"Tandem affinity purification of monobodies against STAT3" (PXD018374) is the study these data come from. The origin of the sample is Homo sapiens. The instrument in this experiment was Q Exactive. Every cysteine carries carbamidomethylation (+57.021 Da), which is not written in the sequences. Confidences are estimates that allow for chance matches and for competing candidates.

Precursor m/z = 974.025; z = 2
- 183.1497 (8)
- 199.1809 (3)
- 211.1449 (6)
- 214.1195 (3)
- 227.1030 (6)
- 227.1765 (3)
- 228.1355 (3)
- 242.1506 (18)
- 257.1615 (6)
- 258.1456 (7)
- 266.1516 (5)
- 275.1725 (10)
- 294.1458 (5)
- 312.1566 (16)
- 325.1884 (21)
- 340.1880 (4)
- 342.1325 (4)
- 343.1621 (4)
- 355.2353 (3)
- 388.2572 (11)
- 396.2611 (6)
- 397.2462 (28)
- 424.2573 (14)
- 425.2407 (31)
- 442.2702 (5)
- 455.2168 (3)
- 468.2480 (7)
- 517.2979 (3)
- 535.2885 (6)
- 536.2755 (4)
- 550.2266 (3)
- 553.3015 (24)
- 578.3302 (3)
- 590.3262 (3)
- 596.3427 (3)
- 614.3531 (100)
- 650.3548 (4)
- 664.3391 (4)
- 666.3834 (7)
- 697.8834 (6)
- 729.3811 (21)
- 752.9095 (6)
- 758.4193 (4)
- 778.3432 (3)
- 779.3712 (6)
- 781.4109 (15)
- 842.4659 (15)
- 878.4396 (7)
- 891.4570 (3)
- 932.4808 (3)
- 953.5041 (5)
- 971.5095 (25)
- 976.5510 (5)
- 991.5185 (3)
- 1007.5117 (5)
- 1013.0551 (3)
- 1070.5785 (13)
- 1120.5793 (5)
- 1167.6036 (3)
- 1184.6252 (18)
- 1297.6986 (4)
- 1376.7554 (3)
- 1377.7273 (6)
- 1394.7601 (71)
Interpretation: [-17.0265]-QSLLQPLNVEIDPEIQK
Posterior probability: 0.99
Formula: C87H143N21O29
Monoisotopic mass: 1946.0361 Da
Backbone bonds with an ion: 13 of 16
Measured neutral mass: 1946.035 Da
Assignments: internal PL-CO at 183.1497, internal LL-CO at 199.1809, internal PL at 211.1449, internal NV at 214.1195, internal PE at 227.1030, internal LL at 227.1765, internal LN at 228.1355, internal LQ at 242.1506, y(2)-H2O at 257.1615, y(2)-NH3 at 258.1456, y(2) at 275.1725, b(3)-H2O at 294.1458, b(3) at 312.1566, internal PLN at 325.1884, internal PEI at 340.1880, internal DPE at 342.1325, internal NVE at 343.1621, internal LLQ at 355.2353, y(3) at 388.2572, a(4) at 397.2462, internal PLNV at 424.2573, b(4) at 425.2407, internal SLLQ at 442.2702, internal EIDP at 455.2168, internal PEIQ at 468.2480, y(4) at 517.2979, b(5)-H2O at 535.2885, b(5)-NH3 at 536.2755, b(5) at 553.3015, y(5)-H2O at 596.3427, y(5) at 614.3531, b(6) at 650.3548, internal PLNVEI at 666.3834, y(12)^2+ at 697.8834, y(6) at 729.3811, y(13)-H2O^2+ at 752.9095, y(7) at 842.4659, y(8)-H2O at 953.5041, y(8) at 971.5095, b(9) at 976.5510, y(9) at 1070.5785, y(10)-NH3 at 1167.6036, y(10) at 1184.6252, y(11) at 1297.6986, y(12)-H2O at 1376.7554, y(12)-NH3 at 1377.7273, y(12) at 1394.7601